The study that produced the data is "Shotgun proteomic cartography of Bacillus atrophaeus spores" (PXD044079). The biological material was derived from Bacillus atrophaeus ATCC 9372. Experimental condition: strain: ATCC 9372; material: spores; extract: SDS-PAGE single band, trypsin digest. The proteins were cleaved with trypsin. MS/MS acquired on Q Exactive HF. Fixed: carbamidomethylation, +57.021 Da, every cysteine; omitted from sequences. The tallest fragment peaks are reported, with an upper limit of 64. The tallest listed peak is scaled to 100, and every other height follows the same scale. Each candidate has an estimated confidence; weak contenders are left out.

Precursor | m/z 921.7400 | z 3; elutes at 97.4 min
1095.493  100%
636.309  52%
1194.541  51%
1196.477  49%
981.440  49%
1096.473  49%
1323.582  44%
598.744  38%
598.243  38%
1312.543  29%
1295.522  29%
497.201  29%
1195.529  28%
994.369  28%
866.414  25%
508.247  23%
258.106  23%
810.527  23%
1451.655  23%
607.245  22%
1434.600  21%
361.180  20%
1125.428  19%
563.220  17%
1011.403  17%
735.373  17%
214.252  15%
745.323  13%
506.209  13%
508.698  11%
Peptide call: QAESSEHNQMAVQEVNDMVQFADR, 99%
PTMs: none; Molecular formula: C112H175N35O43S2; Calculated monoisotopic mass: 2762.2024 Da; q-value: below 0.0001; Source protein: Tellurite resistance protein (BATR1942_18740, A0ABM5M3D6); Taxon: Bacillus atrophaeus; Observed mass: 2762.198 Da; Residues the ladder does not order: Q1-Q9, M10-A11, A22-R24
Assigned peaks:
m/z 1095.493: y9+
m/z 636.309: y5+
m/z 1194.541: y10+
m/z 1196.477: b11-NH3+
m/z 981.440: y8+
m/z 1323.582: y11+
m/z 598.744: b11-NH3++
m/z 598.243: b11-H2O++
m/z 1312.543: b12+
m/z 1295.522: b12-NH3+
m/z 497.201: b9-H2O++
m/z 994.369: b9-NH3+
m/z 866.414: y7+
m/z 508.247: y4+
m/z 258.106: int QE
m/z 1451.655: y12+
m/z 607.245: b11++
m/z 1434.600: y12-NH3+
m/z 361.180: y3+
m/z 1125.428: b10-NH3+
m/z 563.220: b10-NH3++
m/z 1011.403: b9+
m/z 735.373: y6+
m/z 506.209: b9++